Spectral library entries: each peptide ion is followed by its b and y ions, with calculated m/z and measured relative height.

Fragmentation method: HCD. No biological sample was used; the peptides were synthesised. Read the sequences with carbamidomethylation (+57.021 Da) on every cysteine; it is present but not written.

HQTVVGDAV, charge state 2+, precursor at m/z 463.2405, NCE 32
737.36	1000 "b7"
118.09	890 "y1"
466.24	733 "b4"
266.12	646 "b2"
565.31	391 "b5"
189.12	320 "y2"
367.17	252 "b3"
808.39	234 "b8"
622.33	164 "b6"
283.16	61 "b5^2"
233.62	43 "b4^2"
311.67	21 "b6^2"
304.15	19 "y3"
361.17	14 "y4"
460.24	11 "y5"

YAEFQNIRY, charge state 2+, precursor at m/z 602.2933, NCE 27
969.48	1000 "y7"
840.44	799 "y6"
235.11	648 "b2"
693.37	480 "y5"
1040.52	414 "y8"
565.31	336 "y4"
364.15	330 "b3"
338.18	199 "y2"
451.27	94 "y3"
511.76	63 "b8^2"
511.22	58 "b4"
420.72	56 "y6^2"
182.08	44 "y1"
520.76	35 "y8^2"
485.24	33 "y7^2"
1022.51	25 "b8"
639.28	25 "b5"
866.40	19 "b7"
753.32	14 "b6"
347.19	9 "y5^2"

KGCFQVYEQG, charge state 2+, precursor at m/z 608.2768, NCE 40
720.35	1000 "b6"
621.28	555 "b5"
204.10	344 "y2"
346.15	234 "b3"
493.22	228 "b4"
883.41	193 "b7"
311.14	146 "b5^2"
186.12	67 "b2"
1012.46	64 "b8"

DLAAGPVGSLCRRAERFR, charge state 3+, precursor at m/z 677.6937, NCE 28
678.37	1000 "y5"
677.36	436 "b13^2"
229.12	26 "b2"
175.12	25 "y1"
830.94	25 "y14^2"
300.16	20 "b3"
866.46	15 "y15^2"
802.43	12 "y13^2"
901.98	12 "y16^2"
768.39	10 "b9"
704.37	9 "y11^2"
855.45	8 "b16^2"
371.19	5 "b4"
417.74	3 "y6^2"

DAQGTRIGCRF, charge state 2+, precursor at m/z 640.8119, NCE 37
583.30	1000 "y10^2"
539.24	254 "y4"
187.07	178 "b2"
652.32	177 "y5"
558.27	143 "b10^2"
629.30	69 "b6"
315.13	63 "b3"
166.09	40 "y1"
483.75	40 "y8^2"
547.78	40 "y9^2"
959.44	39 "b9"
372.15	37 "b4"
322.19	30 "y2"
742.38	26 "b7"
482.22	25 "y3"
799.41	20 "b8"
455.24	20 "y7^2"
404.72	16 "y6^2"
473.20	12 "b5"
966.49	10 "y8"
480.22	5 "b9^2"

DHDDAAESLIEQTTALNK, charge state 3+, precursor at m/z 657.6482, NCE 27
904.47	1000 "y8"
954.38	683 "b9"
841.30	668 "b8"
647.37	544 "y6"
775.43	506 "y7"
1017.56	497 "y9"
261.16	489 "y2"
754.26	386 "b7"
546.32	300 "y5"
1067.46	271 "b10"
147.11	213 "y1"
421.15	202 "b8^2"
445.28	201 "y4"
374.24	179 "y3"
625.22	171 "b6"
554.18	111 "b5"
477.69	104 "b9^2"
534.24	104 "b10^2"
1196.51	92 "b11"
713.31	88 "b13^2"
253.09	75 "b2"
377.64	72 "b7^2"
598.76	64 "b11^2"
509.28	60 "y9^2"
662.79	44 "b12^2"